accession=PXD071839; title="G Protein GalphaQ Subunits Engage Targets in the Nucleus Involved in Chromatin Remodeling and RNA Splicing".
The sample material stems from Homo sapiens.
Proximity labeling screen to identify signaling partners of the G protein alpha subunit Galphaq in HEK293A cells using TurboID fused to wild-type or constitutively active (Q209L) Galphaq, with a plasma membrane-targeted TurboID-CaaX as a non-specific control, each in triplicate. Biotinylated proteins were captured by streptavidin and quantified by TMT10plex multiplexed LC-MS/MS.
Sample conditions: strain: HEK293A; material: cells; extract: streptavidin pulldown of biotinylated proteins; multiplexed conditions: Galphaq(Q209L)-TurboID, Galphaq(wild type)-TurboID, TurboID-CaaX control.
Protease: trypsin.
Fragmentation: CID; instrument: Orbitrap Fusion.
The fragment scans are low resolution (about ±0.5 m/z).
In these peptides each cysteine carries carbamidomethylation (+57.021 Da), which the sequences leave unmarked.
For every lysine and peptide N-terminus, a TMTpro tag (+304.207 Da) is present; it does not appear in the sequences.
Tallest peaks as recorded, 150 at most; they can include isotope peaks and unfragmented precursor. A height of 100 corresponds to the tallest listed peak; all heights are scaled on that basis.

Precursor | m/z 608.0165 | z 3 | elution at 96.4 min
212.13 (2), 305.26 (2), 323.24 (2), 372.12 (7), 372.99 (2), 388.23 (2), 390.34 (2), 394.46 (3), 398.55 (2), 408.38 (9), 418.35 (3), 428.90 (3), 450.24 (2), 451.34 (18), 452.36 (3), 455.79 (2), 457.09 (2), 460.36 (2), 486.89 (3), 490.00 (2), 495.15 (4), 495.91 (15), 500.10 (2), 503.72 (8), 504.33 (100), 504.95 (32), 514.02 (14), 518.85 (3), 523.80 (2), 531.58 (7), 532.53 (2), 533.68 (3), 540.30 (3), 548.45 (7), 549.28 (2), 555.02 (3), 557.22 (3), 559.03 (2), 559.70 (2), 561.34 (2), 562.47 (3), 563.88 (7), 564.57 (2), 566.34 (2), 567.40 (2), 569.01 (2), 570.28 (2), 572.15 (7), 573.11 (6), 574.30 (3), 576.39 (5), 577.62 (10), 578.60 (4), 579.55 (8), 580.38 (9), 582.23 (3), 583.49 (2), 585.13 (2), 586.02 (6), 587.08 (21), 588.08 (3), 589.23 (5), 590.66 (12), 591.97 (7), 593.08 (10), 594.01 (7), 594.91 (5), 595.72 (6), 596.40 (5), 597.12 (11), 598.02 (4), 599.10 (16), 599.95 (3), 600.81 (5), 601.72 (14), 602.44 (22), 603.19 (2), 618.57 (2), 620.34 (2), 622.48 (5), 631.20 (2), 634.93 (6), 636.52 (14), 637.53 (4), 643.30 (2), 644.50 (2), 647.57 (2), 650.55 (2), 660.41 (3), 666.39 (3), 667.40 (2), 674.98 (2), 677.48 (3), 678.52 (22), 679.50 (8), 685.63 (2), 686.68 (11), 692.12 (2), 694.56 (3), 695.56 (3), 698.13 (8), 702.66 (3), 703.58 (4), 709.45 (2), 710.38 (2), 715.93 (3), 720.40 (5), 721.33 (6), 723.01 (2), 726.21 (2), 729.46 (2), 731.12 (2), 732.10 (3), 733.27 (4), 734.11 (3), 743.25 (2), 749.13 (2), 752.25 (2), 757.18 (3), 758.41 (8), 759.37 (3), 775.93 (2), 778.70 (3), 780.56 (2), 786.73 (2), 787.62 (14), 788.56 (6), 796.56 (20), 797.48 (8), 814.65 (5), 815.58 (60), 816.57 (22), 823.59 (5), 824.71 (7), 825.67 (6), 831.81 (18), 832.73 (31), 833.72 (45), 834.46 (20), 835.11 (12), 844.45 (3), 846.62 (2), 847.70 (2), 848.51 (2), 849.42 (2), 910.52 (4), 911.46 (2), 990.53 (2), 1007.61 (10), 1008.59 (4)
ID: LLFHPNCGQK
Estimated confidence: confident, 99%
Formula: C70[13C]14H134N18[15N]4O20S
Theoretical neutral mass: 1821.0217 Da
Mass error: +3.3 ppm
Matched intensity: 36%
Bonds covered: 8 of 9
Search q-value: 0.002
Source protein: Neuralized-like protein 4 (NEURL4, Q96JN8)
Position in protein: 521-530
Observed mass: 1821.028 Da
Order not shown by the fragments: L2-F3
Ions assigned: a1 390.34, b4²⁺ 408.38, b1 418.35, y1 451.34, y1 13C 452.36, y6²⁺ 504.33, b6²⁺ 514.02, y2 579.55, p-H2O³⁺ 602.44, y3 636.52, y3 13C 637.53, b3 678.52, b3 13C 679.50, b9²⁺ 686.68, y4 796.56, y4 13C 797.48, b4 815.58, b4 13C 816.57, y5 910.52, y5 13C 911.46, y6 1007.61, y6 13C 1008.59